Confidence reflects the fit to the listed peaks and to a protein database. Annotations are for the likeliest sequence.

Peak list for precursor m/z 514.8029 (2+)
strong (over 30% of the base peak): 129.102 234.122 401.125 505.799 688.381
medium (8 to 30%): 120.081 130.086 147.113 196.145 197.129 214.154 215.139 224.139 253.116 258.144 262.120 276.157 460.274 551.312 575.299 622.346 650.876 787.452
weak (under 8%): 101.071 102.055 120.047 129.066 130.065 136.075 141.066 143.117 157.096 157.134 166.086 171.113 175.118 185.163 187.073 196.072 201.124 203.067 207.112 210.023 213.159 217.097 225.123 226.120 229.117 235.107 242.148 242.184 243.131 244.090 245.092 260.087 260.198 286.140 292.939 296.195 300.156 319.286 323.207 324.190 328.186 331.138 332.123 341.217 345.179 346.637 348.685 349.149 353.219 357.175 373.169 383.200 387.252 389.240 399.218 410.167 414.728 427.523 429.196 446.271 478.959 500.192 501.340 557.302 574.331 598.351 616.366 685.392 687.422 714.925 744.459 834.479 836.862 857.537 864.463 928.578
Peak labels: {"a1": 101.071, "Imm-E": 102.055, "y1-H2O": 129.102, "y1-NH3": 130.086, "y1": 147.113, "a2": 214.154, "b2-H2O": 224.139, "b2-NH3": 225.123, "b2": 242.148, "y2-H2O": 258.144, "y2": 276.157, "internal LDA": 300.156, "b3-H2O": 323.207, "b3-NH3": 324.190, "internal VLD": 328.186, "b3": 341.217, "y3": 389.240, "internal DAIE": 429.196, "y4": 460.274, "precursor-H2O++": 505.799, "b5-H2O": 551.312, "y5": 575.299, "b6-H2O": 622.346, "y6": 688.381, "y7": 787.452}
Interpretation: QLVLDAIEK 99%
Modified residues: none | Share of listed intensity explained: 49% | Bonds covered: 7 of 8 | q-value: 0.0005 | Observed mass: 1027.591 Da

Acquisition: Species of origin: Bacillus subtilis. The sample: strain: NCIB3610. The digestion used trypsin. The instrument used was Q Exactive.